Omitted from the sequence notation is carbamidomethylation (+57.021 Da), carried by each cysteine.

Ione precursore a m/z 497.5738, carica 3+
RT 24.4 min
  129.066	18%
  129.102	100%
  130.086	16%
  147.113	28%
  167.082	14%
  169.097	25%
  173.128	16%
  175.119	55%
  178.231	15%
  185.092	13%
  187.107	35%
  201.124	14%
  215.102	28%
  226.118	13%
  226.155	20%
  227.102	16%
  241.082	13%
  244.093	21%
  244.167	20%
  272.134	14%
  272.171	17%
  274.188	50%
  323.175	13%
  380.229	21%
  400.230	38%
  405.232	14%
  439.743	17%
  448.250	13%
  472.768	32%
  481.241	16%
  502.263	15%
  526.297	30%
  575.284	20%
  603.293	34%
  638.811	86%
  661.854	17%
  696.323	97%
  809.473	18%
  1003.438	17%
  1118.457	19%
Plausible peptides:
  VDASDEDRISEVR (0.99)
PTMs: none; Molecular formula: C59H99N19O26; Precursor error: -0.9 ppm; Order taken from the database: S4-D5, E6-D7, R8-E11
What each peak is:
y1: 175.12
y2: 274.19
y6(2+): 380.23
y8(2+): 502.26
y10(2+): 603.29
y11(2+): 638.81
y12(2+): 696.32
b2: 215.10
a2: 187.11

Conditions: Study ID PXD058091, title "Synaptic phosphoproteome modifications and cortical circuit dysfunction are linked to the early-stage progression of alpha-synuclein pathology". Organism: Mus musculus. The digest was prepared with trypsin. Setup: Orbitrap Fusion Lumos, HCD.